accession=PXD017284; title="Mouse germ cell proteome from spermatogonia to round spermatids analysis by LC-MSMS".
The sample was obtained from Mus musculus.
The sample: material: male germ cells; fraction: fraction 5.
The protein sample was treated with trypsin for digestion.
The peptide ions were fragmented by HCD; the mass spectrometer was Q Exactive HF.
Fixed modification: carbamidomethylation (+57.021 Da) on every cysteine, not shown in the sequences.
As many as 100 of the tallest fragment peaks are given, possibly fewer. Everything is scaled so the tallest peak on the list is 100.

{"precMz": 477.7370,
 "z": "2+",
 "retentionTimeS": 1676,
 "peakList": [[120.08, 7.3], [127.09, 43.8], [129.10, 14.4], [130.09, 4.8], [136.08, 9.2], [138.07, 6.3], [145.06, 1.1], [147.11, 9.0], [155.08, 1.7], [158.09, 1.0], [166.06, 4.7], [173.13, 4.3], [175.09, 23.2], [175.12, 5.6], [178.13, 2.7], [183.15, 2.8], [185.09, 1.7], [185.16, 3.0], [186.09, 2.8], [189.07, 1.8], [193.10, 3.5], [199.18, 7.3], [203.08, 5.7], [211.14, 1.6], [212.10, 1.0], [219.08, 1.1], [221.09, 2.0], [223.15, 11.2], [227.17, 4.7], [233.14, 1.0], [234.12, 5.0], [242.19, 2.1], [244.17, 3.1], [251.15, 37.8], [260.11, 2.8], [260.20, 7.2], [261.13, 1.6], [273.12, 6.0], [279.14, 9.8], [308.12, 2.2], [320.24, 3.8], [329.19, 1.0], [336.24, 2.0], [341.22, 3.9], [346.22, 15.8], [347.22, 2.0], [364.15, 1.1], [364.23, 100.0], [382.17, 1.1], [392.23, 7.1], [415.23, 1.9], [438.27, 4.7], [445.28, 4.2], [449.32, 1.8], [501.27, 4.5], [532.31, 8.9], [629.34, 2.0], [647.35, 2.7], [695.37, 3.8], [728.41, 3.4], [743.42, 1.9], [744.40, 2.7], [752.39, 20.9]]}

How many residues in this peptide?
9 residues in total.

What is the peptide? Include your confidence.
AMGYSGQLK - high, 99%

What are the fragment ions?
175.09 = a2, 752.39 = y7, 129.10 = y1-H2O, 136.08 = immonium Y, 147.11 = y1, 532.31 = y5, 260.20 = y2, 273.12 = internal SGQ, 203.08 = b2, 130.09 = y1-NH3, 445.28 = y4, 695.37 = y6, 260.11 = b3, 308.12 = internal GYS, 242.19 = y2-H2O

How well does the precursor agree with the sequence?
Computed m/z 477.7393, giving -4.8 ppm error.

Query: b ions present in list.
b2 and b3.

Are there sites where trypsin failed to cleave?
The peptide contains none.

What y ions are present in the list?
y1, y2, y4, y5, y6 and y7.